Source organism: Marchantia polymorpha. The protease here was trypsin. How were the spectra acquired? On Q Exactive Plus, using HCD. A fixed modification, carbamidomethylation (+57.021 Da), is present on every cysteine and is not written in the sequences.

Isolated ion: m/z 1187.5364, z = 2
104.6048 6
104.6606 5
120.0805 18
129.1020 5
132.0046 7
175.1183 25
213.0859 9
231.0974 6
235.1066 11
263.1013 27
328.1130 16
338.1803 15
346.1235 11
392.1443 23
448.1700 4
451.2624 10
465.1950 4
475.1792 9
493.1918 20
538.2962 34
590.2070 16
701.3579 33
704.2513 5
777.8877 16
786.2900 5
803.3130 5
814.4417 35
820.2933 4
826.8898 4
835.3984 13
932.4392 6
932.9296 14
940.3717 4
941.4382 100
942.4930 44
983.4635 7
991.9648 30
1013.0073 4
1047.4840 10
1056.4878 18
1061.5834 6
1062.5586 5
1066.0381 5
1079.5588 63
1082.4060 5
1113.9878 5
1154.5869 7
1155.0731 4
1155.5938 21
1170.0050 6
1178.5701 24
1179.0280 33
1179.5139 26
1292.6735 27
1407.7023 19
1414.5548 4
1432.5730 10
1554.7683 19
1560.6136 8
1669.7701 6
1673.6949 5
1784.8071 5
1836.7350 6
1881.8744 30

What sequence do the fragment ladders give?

The precursor m/z of 1187.5364 at charge 2+ translates to a neutral mass of 2373.058 Da.

The y series is read from the C-terminus and starts from water plus a proton (19.018):
y1 175.1183: +156.1005 = R
y2 338.1803: +163.0620 = Y
y3 451.2624: +113.0821 = L/I
y4 538.2962: +87.0338 = S
y5 701.3579: +163.0617 = Y
y6 814.4417: +113.0838 = L/I
y7 942.4930: +128.0513 = Q
y8 1079.5588: +137.0658 = H
y10 1292.6735: +213.1147 = a mass that would fit G + R, or N + V
y11 1407.7023: +115.0288 = D
y12 1554.7683: +147.0660 = F
y14 1784.8071: +230.0388 = a mass that would fit D + D
y15 1881.8744: +97.0673 = P
Mass difference, last y ion to MH+: 492.19 = residues left unassigned

b ions in order from the N-terminus, measured from a proton (1.007):
b2 263.1013: +262.0940 = a mass that would fit D + F, or M + M
b3 392.1443: +129.0430 = E
b4 493.1918: +101.0475 = T
b 820.2933: +327.1015 = residues left unassigned
b 1082.4060: +262.1127 = a mass that would fit D + F, or V + Y
b 1432.5730: +350.1670 = residues left unassigned
b 1560.6136: +128.0406 = Q
b 1673.6949: +113.0813 = L/I

Result: <gap 262.0940>ETP<gap 230.0388>FD<gap 213.1147>HQLYSLYR, incomplete where a mass is shown. Leu and Ile weigh the same, so both are written L.

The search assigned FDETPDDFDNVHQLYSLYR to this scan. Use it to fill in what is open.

262.0940: FD, 262.095 by calculation
230.0388: DD, 230.054 by calculation
213.1147: NV, 213.111 by calculation
Whole peptide: calculated 2373.055 Da, measured 2373.058.

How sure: secure, 99%
Annotation:
120.08,Imm-F
175.12,y1
213.09,internal PD
231.10,internal ET
235.11,a2
263.10,b2
328.11,internal PDD
338.18,y2
346.12,internal DET
392.14,b3
451.26,y3
465.20,a4
475.18,b4-H2O
493.19,b4
538.30,y4
590.21,internal PDDFD
701.36,y5
704.25,internal PDDFDN
777.89,y12^2+
814.44,y6
820.29,b7
826.89,y13-NH3^2+
835.40,y13^2+
932.44,y15-H2O^2+
932.93,y15-NH3^2+
941.44,y15^2+
942.49,y7
983.46,y16-NH3^2+
991.96,y16^2+
1047.48,y17-H2O^2+
1056.49,y17^2+
1079.56,y8
1082.41,b9
1113.99,y18^2+
1179.03,p-NH3^2+
1292.67,y10
1407.70,y11
1414.55,b12-H2O
1432.57,b12
1554.77,y12
1560.61,b13
1669.77,y13
1673.69,b14
1784.81,y14
1836.74,b15
1881.87,y15